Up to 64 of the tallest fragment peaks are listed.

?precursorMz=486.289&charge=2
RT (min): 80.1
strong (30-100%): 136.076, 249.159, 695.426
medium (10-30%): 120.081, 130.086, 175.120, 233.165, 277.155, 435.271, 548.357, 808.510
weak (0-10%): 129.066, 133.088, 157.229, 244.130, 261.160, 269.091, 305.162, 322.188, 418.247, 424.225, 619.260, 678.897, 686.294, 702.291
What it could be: {"YIIFLFR": "55%", "YIFILFR": "40%"}
Explained peaks (top candidate): 175.120 y1+, 322.188 y2+, 435.271 y3+, 695.426 y5+, 808.510 y6+, 277.155 b2+, 305.162 y2-NH3+, 418.247 y3-NH3+, 249.159 a2+, 233.165 IF-CO internal, 261.160 IF internal, 120.081 immonium F, 136.076 immonium Y

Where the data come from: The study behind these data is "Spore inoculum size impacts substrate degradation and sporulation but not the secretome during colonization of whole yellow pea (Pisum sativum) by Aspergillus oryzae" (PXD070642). Species in the dataset: Lathyrus oleraceus and Aspergillus oryzae RIB40. Proteins were digested with trypsin. Analysis was carried out on Orbitrap Exploris 480.